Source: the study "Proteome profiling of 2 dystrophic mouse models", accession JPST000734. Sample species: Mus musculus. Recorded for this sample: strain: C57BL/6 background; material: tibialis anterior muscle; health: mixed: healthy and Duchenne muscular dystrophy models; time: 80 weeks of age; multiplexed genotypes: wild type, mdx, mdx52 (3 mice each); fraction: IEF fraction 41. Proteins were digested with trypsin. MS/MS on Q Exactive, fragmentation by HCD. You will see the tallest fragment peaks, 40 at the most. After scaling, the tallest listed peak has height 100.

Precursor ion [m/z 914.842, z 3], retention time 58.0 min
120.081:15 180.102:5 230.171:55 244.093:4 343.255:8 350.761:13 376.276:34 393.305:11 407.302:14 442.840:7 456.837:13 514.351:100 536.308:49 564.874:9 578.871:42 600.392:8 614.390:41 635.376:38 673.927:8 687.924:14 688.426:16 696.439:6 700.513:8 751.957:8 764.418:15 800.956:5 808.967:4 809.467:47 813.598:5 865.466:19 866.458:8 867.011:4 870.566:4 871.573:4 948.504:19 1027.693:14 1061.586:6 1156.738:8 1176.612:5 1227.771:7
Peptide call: [+229.1629]-LK[+229.1629]LVDEAFQDLM[+15.9949]TEVC[+57.0215]K[+229.1629] 99%
PTMs: a TMT 6/10/11-plex tag on the N-terminus, a TMT 6/10/11-plex tag on K2, oxidation on M12, carbamidomethylation on C16 and a TMT 6/10/11-plex tag on K17; Formula: C113[13C]12H207N24[15N]3O36S2; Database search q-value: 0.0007; Source protein: Myomesin-1 (Myom1, Q62234); Species: Mus musculus; Precursor neutral mass: 2741.504 Da
Matched peaks:
imm(F): 120.08
tag ion: 230.17
int QD: 244.09
b1: 343.26
b2^2: 350.76
y1: 376.28
b3^2: 407.30
b4^2: 456.84
b5^2: 514.35
y2: 536.31
b6^2: 578.87
b7^2: 614.39
y3: 635.38
b8^2: 687.92
b8^2+i: 688.43
b2: 700.51
b9^2: 751.96
y4: 764.42
b10-NH3^2: 800.96
b10^2: 809.47
b3: 813.60
y5: 865.47
y6-CH4SO: 948.50
b5: 1027.69
y7-CH4SO: 1061.59
b6: 1156.74
y8-CH4SO: 1176.61
b7: 1227.77